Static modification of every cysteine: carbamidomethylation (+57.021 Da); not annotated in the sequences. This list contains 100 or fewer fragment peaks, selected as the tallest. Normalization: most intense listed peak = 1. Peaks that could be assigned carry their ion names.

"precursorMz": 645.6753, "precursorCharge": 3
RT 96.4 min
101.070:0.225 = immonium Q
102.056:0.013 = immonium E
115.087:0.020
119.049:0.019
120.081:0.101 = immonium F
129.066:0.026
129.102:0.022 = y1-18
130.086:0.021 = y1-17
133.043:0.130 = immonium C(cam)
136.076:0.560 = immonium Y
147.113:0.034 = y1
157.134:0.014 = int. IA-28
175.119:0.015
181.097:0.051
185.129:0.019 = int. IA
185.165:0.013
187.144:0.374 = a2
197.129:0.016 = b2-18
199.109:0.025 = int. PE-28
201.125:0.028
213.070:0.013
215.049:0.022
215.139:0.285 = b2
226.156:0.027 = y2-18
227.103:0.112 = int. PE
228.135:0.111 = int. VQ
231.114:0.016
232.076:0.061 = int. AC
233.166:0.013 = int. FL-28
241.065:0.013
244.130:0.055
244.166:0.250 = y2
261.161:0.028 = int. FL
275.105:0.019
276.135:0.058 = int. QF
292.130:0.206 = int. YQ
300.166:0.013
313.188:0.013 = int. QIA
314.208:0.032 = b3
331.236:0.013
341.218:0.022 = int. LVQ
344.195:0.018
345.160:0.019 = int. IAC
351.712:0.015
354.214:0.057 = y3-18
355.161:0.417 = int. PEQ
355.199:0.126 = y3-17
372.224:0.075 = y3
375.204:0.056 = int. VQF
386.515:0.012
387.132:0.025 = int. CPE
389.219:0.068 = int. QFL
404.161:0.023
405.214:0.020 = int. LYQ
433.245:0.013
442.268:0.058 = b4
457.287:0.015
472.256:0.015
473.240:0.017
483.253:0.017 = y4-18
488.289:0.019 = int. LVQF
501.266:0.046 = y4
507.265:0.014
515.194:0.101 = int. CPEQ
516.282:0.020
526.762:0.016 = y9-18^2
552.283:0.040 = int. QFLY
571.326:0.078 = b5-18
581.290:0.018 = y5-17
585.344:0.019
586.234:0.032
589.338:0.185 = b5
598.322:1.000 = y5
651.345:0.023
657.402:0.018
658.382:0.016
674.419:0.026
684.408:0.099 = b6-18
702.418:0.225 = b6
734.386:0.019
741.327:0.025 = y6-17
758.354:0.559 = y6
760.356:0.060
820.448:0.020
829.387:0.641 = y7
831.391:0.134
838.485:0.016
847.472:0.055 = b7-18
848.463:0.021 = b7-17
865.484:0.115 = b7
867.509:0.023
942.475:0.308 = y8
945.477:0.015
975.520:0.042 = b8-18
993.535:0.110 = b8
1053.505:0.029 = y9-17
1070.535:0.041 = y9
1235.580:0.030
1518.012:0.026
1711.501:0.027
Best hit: TLVQFLYQIACPEQPK (confident)
Calculated mass: 1933.9972 Da; Mass error: +3.6 ppm; Explained intensity: 88%; Cleavages seen: 14 of 15; Source protein: Cytosol aminopeptidase (S-Lap3, Q961W5)

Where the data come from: The specimen is from Drosophila melanogaster. Sample details: strain: w1118; material: sperm from seminal vesicles; time: 7 days old; medium: cornmeal medium. Peptides were produced with trypsin as the protease. The mass spectrometer was Q Exactive.